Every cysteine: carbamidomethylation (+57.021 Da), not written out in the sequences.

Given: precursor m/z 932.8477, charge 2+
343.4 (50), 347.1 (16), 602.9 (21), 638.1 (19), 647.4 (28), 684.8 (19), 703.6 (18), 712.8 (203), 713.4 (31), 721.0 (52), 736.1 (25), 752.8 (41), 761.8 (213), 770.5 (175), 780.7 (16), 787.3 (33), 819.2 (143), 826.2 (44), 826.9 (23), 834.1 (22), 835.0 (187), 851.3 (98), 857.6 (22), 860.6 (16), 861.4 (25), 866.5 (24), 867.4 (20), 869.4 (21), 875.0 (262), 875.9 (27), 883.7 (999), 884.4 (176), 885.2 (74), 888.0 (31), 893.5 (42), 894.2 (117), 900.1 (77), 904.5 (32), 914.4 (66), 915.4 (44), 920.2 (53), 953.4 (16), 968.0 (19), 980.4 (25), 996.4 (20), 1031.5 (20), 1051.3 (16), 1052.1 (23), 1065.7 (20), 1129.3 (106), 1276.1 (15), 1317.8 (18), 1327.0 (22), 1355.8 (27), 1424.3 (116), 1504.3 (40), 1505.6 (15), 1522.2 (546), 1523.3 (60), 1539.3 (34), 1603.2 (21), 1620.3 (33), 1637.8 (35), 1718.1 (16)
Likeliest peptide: NLDPS[+79.9663]EDEAS[+79.9663]GNESIK
Confidence in the match: 85%
Competing matches: NLDPS[+79.9663]EDEASGNES[+79.9663]IK 15%
PTMs: phosphorylation on S5 and phosphorylation on S10 | Calculated monoisotopic mass: 1863.6813 Da | Precursor error: -0.2 ppm | Share of listed intensity explained: 62% | Bonds covered: 8 of 15 | Organism: Mus musculus | Residues the ladder does not order: N1-L2, P4-E6, G11-E13, S14-K16
Interpreted peaks (first sequence):
343.4 50 none
347.1 16 y3
602.9 21 none
638.1 19 b6-H3PO4
647.4 28 y6
684.8 19 none
703.6 18 none
712.8 203 y13-H3PO4²⁺
713.4 31 none
721.0 52 none
736.1 25 b6
752.8 41 none
761.8 213 y13²⁺
770.5 175 y14-H3PO4²⁺
780.7 16 none
787.3 33 y8-H3PO4
819.2 143 y14²⁺
826.2 44 none
826.9 23 y15-H3PO4²⁺
834.1 22 b7-NH3
835.0 187 none
851.3 98 b7
857.6 22 none
860.6 16 none
861.4 25 none
866.5 24 none
867.4 20 none
869.4 21 none
875.0 262 none
875.9 27 none
883.7 999 precursor-H3PO4²⁺
884.4 176 none
885.2 74 none
888.0 31 none
893.5 42 none
894.2 117 none
900.1 77 none
904.5 32 none
914.4 66 none
915.4 44 none
920.2 53 none
953.4 16 b9-H3PO4
968.0 19 none
980.4 25 b8
996.4 20 y9-H2O
1031.5 20 y10-H3PO4
1051.3 16 b9
1052.1 23 none
1065.7 20 none
1129.3 106 y10
1276.1 15 none
1317.8 18 none
1327.0 22 none
1355.8 27 none
1424.3 116 y13-H3PO4
1504.3 40 y13-H2O
1505.6 15 none
1522.2 546 y13
1523.3 60 y13+i
1539.3 34 y14-H3PO4
1603.2 21 none
1620.3 33 none
1637.8 35 none
1718.1 16 none

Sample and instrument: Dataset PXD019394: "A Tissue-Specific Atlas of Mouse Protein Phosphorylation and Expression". The sample derives from Mus musculus. Part of a tissue atlas of mouse protein expression and phosphorylation across nine tissues. These runs hold brain protein expression profiled by GeLC-MS, with 12 gel slices, and testis phosphoproteome profiled by SCX fractionation and IMAC enrichment, with 12 fractions each injected twice. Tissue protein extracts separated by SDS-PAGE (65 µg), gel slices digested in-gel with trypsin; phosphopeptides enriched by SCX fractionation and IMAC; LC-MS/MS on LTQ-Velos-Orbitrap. The sample: run type: fraction series; material: testis; extract: phosphopeptides, SCX-IMAC enrichment; fraction: 2. Protease: trypsin. The technique used to fragment the peptides was CID. Expect fragment mass errors of up to 0.5 m/z.